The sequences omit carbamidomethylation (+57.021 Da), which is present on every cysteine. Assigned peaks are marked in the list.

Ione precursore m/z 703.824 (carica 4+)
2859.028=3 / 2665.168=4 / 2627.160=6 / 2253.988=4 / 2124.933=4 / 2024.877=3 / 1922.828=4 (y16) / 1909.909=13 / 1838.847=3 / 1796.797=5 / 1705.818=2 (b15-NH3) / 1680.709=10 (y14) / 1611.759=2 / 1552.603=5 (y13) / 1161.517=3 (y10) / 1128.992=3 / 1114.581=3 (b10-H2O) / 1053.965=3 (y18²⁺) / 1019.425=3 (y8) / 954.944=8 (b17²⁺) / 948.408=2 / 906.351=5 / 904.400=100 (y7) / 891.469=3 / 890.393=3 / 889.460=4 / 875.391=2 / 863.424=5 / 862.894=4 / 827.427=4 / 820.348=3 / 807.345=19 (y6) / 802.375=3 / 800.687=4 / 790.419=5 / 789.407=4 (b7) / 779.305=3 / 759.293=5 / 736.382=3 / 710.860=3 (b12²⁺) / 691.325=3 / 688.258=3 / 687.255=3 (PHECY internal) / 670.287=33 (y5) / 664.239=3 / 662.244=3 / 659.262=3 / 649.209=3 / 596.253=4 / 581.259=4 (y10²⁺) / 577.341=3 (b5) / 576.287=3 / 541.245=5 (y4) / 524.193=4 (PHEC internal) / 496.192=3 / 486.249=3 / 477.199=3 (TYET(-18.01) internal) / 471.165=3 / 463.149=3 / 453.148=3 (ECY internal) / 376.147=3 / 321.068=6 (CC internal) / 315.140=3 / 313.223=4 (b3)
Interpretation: LAKTYET(-18.01)TLEKCCAAADPHECYAK [low]; LAKTYETT(-18.01)LEKCCAAADPHECYAK [very low]; LAKTYE(-18.01)TTLEKCCAAADPHECYAK [very low]; LAKTYETTLE(-18.01)KCCAAADPHECYAK [very low]
Too few site-determining ions to place the modification firmly.
Source protein: Albumin (ALB, P02768)
Protein positions: 373-396
Taxon: Homo sapiens
Precursor neutral mass: 2811.267 Da

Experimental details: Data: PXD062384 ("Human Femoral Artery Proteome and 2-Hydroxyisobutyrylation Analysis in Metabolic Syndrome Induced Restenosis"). The sample material stems from Homo sapiens. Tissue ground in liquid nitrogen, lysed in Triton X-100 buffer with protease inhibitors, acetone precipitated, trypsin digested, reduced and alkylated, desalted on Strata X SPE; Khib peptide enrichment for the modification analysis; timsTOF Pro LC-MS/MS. Proteins were proteolysed with trypsin. The spectra were recorded on timsTOF Pro. Note that fragments of known charge are reported as if singly charged.